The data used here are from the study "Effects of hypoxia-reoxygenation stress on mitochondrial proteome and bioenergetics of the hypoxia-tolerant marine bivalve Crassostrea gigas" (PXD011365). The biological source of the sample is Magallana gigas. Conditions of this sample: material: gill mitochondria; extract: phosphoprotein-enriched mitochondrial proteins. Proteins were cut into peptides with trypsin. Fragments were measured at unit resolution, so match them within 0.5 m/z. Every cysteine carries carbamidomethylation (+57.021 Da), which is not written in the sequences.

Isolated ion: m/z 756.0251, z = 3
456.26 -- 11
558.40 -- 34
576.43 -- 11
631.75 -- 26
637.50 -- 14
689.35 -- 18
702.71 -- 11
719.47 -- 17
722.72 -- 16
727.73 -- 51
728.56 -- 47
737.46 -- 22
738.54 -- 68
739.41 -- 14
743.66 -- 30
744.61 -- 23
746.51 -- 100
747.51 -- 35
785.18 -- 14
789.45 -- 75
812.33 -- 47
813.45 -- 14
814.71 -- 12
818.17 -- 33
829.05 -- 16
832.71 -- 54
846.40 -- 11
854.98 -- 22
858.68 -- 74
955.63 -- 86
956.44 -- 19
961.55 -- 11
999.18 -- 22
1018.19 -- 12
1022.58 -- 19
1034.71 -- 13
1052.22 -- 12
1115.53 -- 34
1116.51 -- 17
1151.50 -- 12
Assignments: 558.40 -> y11++, 576.43 -> b12++, 637.50 -> y19+++, 722.72 -> y22+++, 727.73 -> y14++, 743.66 -> y7, 785.18 -> y15++, 812.33 -> b9, 813.45 -> b9 isotope, 955.63 -> y19++, 999.18 -> y20++, 1034.71 -> y21++, 1115.53 -> y11, 1116.51 -> y11 isotope, 1151.50 -> b12
Suggested sequence: TPASPGSVDPNQPSTSSGVTHDK (confidence 90%)
Modified residues: none
Molecular formula: C93H148N28O38
Calculated monoisotopic mass: 2265.0509 Da
Share of listed intensity explained: 35%
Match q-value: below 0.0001
Order not shown by the fragments: P5-V8, P10-Q12, P13-S16, S17-K23